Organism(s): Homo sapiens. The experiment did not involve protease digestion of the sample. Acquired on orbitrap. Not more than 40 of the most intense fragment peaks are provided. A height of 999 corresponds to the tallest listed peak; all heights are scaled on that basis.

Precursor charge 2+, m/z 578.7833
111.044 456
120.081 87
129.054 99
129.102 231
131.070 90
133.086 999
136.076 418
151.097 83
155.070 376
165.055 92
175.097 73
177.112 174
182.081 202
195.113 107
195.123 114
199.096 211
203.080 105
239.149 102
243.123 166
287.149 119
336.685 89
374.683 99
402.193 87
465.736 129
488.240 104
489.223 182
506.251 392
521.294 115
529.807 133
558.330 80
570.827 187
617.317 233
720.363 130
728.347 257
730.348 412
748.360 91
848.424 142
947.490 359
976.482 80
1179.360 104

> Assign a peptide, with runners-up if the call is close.
RMNSKMQVY (99%)

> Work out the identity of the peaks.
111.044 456 n/a
120.081 87 n/a
129.054 99 n/a
129.102 231 n/a
131.070 90 n/a
133.086 999 n/a
136.076 418 imm. Y
151.097 83 n/a
155.070 376 n/a
165.055 92 n/a
175.097 73 n/a
177.112 174 n/a
182.081 202 y1+
195.113 107 n/a
195.123 114 n/a
199.096 211 n/a
203.080 105 n/a
239.149 102 n/a
243.123 166 n/a
287.149 119 n/a
336.685 89 n/a
374.683 99 b6++
402.193 87 b3+
465.736 129 n/a
488.240 104 n/a
489.223 182 b4+
506.251 392 n/a
521.294 115 n/a
529.807 133 n/a
558.330 80 n/a
570.827 187 n/a
617.317 233 b5+
720.363 130 a6+
728.347 257 n/a
730.348 412 b6-H2O+
748.360 91 b6+
848.424 142 n/a
947.490 359 n/a
976.482 80 n/a
1179.360 104 n/a

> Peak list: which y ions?
y1.

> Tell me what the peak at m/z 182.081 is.
Ion y1+ is the peak at m/z 182.081: the last residue (Y), charge 1+.

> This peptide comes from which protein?
Elongin-A (ELOA, Q14241), residues 529 to 537.